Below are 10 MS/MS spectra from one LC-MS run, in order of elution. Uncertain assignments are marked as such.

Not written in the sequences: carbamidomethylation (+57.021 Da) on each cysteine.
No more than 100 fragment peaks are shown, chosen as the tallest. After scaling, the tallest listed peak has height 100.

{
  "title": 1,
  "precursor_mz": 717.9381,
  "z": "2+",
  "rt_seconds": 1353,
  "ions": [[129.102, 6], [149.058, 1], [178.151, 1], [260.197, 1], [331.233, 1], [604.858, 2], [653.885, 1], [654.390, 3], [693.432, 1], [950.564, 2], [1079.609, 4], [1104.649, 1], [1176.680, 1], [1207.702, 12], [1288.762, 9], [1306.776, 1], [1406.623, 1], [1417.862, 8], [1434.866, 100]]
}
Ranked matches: {"KVKEEKAYKALK": "confident, 99%"}
Modified residues: none | Calculated mass: 1433.8606 Da
Peak identities: 260.197 is y2+ | 331.233 is y3+ | 693.432 is y6+ | 950.564 is y8+ | 1079.609 is y9+ | 1207.702 is y10+ | 1306.776 is y11+ | 653.885 is y11++ | 1104.649 is b9+ | 1288.762 is b11+ | 129.102 is y1-H2O+ | 1434.866 is p+

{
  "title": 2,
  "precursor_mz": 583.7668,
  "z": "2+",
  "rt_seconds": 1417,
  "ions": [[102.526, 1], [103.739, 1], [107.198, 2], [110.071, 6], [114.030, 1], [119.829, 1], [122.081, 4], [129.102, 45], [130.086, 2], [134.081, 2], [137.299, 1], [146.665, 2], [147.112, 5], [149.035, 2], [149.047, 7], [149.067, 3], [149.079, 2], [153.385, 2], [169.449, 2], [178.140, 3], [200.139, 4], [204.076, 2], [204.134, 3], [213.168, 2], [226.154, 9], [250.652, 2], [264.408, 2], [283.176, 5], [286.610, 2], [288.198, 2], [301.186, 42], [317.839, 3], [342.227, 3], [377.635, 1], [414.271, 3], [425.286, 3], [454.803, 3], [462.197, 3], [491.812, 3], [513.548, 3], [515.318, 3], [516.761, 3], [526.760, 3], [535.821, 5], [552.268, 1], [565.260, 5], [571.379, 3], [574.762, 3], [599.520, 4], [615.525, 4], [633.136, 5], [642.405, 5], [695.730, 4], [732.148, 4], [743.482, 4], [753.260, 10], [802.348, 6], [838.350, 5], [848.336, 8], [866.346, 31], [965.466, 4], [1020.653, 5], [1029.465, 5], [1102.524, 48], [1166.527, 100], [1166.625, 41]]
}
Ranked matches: {"HM[Oxidation]DDHTLPGK": "confident, 99%"}
Modified residues: oxidation on M2 | Calculated mass: 1165.5186 Da
Peak identities: 147.112 is y1+ | 204.134 is y2+ | 301.186 is y3+ | 414.271 is y4+ | 515.318 is y5+ | 1029.465 is y9+ | 753.260 is b6+ | 866.346 is b7+ | 129.102 is y1-H2O+ | 130.086 is y1-NH3+ | 283.176 is y3-H2O+ | 965.466 is y9-CH4SO+ | 802.348 is b7-CH4SO+ | 848.336 is b7-H2O+ | 838.350 is a7+ | 574.762 is p-H2O++ | 1166.527 is p+ | 110.071 is immonium H

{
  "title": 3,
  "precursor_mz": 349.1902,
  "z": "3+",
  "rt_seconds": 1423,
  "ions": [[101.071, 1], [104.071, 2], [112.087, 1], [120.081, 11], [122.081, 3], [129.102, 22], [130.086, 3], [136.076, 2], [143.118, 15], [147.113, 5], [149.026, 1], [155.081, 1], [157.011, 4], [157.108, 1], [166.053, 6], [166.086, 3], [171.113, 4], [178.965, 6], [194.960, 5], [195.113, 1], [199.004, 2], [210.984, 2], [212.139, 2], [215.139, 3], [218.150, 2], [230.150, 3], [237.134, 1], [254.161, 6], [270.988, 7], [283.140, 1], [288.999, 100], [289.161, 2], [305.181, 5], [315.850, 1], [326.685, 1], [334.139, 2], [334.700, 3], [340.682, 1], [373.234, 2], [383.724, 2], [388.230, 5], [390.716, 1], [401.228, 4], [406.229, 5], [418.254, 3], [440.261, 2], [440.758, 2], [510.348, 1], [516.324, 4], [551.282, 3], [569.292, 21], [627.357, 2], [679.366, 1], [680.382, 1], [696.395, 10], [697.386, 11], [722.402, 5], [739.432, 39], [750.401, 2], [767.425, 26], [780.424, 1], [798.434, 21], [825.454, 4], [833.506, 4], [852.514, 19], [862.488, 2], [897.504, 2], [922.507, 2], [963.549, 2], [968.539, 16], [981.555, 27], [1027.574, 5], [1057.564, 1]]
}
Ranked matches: {"RPRQTGALM[Oxidation]": "fairly confident, 90%"}
Modified residues: oxidation on M9 | Calculated mass: 1044.5498 Da
Peak identities: 166.053 is y1+ | 254.161 is b2+ | 696.395 is b6+ | 767.425 is b7+ | 440.758 is b8++ | 215.139 is y2-CH4SO+ | 825.454 is y8-CH4SO+ | 237.134 is b2-NH3+ | 679.366 is b6-NH3+ | 750.401 is b7-NH3+ | 739.432 is a7+ | 101.071 is immonium Q | 112.087 is immonium R-NH3

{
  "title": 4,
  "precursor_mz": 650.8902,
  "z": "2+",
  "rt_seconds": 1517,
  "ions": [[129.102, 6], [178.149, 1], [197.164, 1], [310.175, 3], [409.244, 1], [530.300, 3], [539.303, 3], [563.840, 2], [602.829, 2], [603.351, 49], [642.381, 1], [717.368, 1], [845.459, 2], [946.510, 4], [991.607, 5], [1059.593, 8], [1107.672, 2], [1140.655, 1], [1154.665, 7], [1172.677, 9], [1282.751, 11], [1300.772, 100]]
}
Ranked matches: {"KLLTKNGHVYK": "confident, 99%"}
Modified residues: none | Calculated mass: 1299.7663 Da
Peak identities: 310.175 is y2+ | 409.244 is y3+ | 717.368 is y6+ | 845.459 is y7+ | 946.510 is y8+ | 1059.593 is y9+ | 530.300 is y9++ | 1172.677 is y10+ | 991.607 is b9+ | 1154.665 is b10+ | 129.102 is y1-H2O+ | 642.381 is p-NH3++ | 1300.772 is p+

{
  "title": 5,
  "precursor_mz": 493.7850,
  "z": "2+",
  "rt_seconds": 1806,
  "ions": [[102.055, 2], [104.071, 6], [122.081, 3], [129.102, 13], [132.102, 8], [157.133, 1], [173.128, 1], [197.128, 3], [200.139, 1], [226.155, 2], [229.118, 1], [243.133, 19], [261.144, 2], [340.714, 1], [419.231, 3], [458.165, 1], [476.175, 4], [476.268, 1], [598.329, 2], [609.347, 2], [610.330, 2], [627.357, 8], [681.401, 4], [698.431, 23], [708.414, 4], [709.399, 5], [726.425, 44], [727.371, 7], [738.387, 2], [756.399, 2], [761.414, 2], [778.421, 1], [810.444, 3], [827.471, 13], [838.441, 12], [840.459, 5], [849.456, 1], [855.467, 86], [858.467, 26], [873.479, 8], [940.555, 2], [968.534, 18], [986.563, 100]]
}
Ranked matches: {"KPRSGTVEL": "confident, 99%"}
Modified residues: none | Calculated mass: 985.5556 Da
Peak identities: 132.102 is y1+ | 261.144 is y2+ | 761.414 is y7+ | 858.467 is y8+ | 226.155 is b2+ | 627.357 is b6+ | 726.425 is b7+ | 855.467 is b8+ | 243.133 is y2-H2O+ | 840.459 is y8-H2O+ | 609.347 is b6-H2O+ | 610.330 is b6-NH3+ | 708.414 is b7-H2O+ | 709.399 is b7-NH3+ | 838.441 is b8-NH3+ | 419.231 is b8-H2O++ | 698.431 is a7+ | 827.471 is a8+ | 986.563 is p+ | 229.118 is VE internal | 598.329 is PRSGTV internal | 102.055 is immonium E

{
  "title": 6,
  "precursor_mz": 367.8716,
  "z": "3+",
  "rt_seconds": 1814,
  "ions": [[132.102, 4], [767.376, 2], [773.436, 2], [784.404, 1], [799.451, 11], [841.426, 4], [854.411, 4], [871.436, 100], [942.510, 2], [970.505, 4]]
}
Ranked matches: {"SPRTRTGDVL": "tentative, 60%"}
Peak identities: 132.102 is y1+ | 871.436 is b8+ | 970.505 is b9+ | 854.411 is b8-NH3+ | 942.510 is a9+

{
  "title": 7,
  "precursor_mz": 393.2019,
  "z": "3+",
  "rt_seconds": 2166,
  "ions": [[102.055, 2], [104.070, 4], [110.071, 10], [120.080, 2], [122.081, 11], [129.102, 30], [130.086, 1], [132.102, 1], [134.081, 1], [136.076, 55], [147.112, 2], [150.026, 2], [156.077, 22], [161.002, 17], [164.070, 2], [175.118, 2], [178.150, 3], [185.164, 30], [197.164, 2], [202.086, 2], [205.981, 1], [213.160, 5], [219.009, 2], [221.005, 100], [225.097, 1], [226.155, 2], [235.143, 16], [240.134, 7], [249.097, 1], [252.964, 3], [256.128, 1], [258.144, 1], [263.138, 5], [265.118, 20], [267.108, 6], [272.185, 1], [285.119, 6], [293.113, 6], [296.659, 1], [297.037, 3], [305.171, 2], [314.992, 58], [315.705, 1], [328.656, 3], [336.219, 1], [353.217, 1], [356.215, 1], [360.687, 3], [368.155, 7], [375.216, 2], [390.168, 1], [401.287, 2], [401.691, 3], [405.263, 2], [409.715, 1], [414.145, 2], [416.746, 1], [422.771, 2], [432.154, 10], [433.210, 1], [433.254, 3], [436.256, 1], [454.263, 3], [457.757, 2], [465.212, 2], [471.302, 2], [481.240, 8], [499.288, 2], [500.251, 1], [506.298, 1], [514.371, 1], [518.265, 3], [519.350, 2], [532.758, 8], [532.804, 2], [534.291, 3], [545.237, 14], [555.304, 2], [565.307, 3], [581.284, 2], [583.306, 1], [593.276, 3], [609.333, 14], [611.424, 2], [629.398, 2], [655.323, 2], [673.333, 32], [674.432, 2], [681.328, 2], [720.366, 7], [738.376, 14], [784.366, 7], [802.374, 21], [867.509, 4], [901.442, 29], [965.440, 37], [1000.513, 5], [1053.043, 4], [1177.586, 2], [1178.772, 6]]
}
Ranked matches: {"IVYEKIM[Oxidation]EH": "confident, 99%"}
Modified residues: oxidation on M7 | Calculated mass: 1176.5849 Da
Peak identities: 156.077 is y1+ | 285.119 is y2+ | 432.154 is y3+ | 545.237 is y4+ | 673.333 is y5+ | 802.374 is y6+ | 401.691 is y6++ | 965.440 is y7+ | 532.758 is y8++ | 213.160 is b2+ | 267.108 is y2-H2O+ | 368.155 is y3-CH4SO+ | 414.145 is y3-H2O+ | 481.240 is y4-CH4SO+ | 609.333 is y5-CH4SO+ | 655.323 is y5-H2O+ | 328.656 is y5-NH3++ | 738.376 is y6-CH4SO+ | 784.366 is y6-H2O+ | 901.442 is y7-CH4SO+ | 1000.513 is y8-CH4SO+ | 185.164 is a2+ | 1177.586 is p+ | 390.168 is IM[Oxidation]E internal | 518.265 is EKIM[Oxidation] internal | 534.291 is YEKI internal | 102.055 is immonium E | 110.071 is immonium H | 136.076 is immonium Y

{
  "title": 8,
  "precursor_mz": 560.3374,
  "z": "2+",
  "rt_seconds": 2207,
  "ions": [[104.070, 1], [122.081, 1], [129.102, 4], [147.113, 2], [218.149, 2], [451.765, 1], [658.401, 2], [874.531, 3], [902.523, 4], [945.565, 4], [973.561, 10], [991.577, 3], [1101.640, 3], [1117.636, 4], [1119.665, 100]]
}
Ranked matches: {"RLKYPPFAK": "fairly confident, 90%"}
Modified residues: none | Calculated mass: 1118.6600 Da
Peak identities: 147.113 is y1+ | 218.149 is y2+ | 658.401 is b5+ | 902.523 is b7+ | 451.765 is b7++ | 973.561 is b8+ | 129.102 is y1-H2O+ | 874.531 is a7+ | 945.565 is a8+ | 1119.665 is p+

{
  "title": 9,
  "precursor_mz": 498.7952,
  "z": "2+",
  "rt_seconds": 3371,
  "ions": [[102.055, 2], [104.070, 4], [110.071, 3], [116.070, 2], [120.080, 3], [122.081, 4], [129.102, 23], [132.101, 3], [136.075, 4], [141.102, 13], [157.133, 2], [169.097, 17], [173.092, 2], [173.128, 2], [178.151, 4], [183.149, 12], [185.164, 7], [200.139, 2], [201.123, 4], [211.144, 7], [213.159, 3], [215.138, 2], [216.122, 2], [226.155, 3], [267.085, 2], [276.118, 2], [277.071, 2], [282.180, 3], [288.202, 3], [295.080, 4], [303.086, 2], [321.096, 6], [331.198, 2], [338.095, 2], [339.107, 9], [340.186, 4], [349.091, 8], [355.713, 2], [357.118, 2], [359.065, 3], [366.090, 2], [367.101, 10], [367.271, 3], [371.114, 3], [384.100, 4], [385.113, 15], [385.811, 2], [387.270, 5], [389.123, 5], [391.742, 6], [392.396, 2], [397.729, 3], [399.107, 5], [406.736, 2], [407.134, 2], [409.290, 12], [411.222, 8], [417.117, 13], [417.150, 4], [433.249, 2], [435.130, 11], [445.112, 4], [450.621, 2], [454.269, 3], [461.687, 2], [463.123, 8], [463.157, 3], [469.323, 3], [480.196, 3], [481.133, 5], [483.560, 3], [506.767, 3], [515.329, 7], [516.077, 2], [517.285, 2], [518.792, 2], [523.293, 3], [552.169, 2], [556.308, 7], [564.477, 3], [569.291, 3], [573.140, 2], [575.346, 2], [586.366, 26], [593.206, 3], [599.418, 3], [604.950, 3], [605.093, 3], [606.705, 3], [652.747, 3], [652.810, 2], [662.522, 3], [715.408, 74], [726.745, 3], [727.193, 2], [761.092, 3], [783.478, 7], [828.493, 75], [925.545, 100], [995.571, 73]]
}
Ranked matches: {"APIEAQVRL": "confident, 99%"}
Modified residues: none | Calculated mass: 995.5764 Da
Peak identities: 132.101 is y1+ | 288.202 is y2+ | 387.270 is y3+ | 515.329 is y4+ | 586.366 is y5+ | 715.408 is y6+ | 828.493 is y7+ | 925.545 is y8+ | 169.097 is b2+ | 282.180 is b3+ | 411.222 is b4+ | 433.249 is b8++ | 454.269 is y8-H2O++ | 141.102 is a2+ | 183.149 is PI-CO internal | 211.144 is PI internal | 340.186 is PIE internal | 102.055 is immonium E

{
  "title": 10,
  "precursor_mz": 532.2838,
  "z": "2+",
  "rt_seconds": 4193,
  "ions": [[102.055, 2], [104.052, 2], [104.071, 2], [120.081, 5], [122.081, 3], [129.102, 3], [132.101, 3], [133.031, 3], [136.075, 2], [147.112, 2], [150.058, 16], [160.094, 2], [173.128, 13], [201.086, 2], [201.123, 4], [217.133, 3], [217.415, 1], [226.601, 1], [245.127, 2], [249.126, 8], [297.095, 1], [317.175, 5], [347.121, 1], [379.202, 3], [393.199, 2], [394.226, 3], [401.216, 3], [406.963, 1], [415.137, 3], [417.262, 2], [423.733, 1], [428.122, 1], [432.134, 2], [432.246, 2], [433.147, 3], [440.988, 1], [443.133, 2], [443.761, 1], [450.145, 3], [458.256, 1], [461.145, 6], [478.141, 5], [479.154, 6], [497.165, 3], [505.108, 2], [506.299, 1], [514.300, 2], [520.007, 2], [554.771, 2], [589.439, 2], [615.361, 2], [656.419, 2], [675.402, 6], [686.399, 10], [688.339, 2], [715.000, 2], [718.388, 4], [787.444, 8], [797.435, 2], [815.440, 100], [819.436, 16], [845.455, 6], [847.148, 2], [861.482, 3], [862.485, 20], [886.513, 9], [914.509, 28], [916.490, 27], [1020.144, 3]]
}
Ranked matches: {"FRLPTAEVM": "confident, 99%"}
Modified residues: none | Calculated mass: 1062.5532 Da
Peak identities: 150.058 is y1+ | 249.126 is y2+ | 916.490 is y8+ | 417.262 is b3+ | 615.361 is b5+ | 686.399 is b6+ | 815.440 is b7+ | 914.509 is b8+ | 797.435 is b7-H2O+ | 787.444 is a7+ | 886.513 is a8+ | 201.086 is AE internal | 102.055 is immonium E | 104.052 is immonium M | 120.081 is immonium F

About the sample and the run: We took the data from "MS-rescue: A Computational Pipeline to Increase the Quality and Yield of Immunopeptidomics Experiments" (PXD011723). This one is from Homo sapiens. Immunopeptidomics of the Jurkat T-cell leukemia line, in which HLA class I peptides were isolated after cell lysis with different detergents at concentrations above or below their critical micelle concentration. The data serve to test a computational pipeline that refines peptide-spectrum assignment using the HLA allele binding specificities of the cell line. Data were acquired on peptides that had not been treated with a protease. The instrument was Orbitrap Fusion Lumos.